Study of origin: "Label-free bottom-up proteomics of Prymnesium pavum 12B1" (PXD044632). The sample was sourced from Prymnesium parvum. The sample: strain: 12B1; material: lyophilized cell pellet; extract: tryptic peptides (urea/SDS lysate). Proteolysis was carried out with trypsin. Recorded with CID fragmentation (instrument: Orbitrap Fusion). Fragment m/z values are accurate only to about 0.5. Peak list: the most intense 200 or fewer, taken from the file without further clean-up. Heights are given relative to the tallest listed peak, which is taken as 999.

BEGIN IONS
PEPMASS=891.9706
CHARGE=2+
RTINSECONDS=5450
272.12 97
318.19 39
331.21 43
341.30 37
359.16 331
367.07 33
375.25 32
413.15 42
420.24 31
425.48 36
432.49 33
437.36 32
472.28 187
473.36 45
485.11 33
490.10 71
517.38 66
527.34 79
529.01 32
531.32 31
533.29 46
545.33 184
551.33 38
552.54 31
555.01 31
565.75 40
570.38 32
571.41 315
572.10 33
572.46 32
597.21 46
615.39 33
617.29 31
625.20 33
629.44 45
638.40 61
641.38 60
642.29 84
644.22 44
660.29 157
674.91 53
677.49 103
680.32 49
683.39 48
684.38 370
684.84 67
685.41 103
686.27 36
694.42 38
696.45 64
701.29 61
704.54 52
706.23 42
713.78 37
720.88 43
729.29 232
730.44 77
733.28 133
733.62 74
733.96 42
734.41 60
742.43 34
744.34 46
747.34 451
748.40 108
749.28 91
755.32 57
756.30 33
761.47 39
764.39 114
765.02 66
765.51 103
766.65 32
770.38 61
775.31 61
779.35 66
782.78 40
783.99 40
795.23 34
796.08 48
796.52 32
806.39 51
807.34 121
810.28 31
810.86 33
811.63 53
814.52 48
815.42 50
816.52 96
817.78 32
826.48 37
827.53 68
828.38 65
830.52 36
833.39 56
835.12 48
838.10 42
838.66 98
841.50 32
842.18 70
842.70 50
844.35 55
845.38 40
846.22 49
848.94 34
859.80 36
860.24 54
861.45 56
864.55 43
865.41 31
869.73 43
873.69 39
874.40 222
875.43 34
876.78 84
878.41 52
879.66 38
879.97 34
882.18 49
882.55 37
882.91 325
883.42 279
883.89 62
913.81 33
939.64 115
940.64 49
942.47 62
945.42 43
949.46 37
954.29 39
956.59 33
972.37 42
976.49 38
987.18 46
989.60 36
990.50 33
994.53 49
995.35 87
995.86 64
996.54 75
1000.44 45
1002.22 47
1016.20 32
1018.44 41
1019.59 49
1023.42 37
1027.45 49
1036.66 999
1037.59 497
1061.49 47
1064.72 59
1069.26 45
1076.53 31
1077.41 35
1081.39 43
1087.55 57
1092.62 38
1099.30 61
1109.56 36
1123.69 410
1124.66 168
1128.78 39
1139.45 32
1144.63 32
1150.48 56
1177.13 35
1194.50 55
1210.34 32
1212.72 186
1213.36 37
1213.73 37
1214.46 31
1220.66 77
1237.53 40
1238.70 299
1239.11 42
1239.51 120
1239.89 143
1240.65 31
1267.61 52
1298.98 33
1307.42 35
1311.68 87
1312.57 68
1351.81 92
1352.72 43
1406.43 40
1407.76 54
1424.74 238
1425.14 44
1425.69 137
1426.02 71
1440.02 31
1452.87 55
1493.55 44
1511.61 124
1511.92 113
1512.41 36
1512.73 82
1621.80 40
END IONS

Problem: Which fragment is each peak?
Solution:
272.12  y2+
331.21  b3+
359.16  y3+
472.28  y4+
473.36  y4+ 13C
527.34  b5-H2O+
545.33  b5+
571.41  y5+
642.29  b6-H2O+
660.29  b6+
684.38  y6+
729.29  b7-H2O+
730.44  b7-H2O+ 13C
747.34  b7+
748.40  b7+ 13C
844.35  b8+
882.91  precursor-H2O++
939.64  y9+
940.64  y9+ 13C
1019.59  y10-NH3+
1036.66  y10+
1037.59  y10+ 13C
1123.69  y11+
1124.66  y11+ 13C
1212.72  b12+
1220.66  y12-H2O+
1238.70  y12+
1311.68  b13+
1312.57  b13+ 13C
1351.81  y13+
1352.72  y13+ 13C
1424.74  b14+
1452.87  y14+
1511.92  b15+

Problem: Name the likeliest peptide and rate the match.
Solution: GLC[Carbamidomethyl]TLDSPPSAIVLSPR, 0.99

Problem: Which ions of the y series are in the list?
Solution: y2, y3, y4, y5, y6, y9, y10, y11, y12, y13 and y14.

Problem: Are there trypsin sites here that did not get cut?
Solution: No missed cleavages.

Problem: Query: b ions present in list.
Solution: b3, b5, b6, b7, b8, b12, b13, b14 and b15.

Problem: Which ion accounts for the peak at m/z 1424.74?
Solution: That's b14+ at m/z 1424.74, in other words the first 14 residues (GLCTLDSPPSAIVL), charge 1+.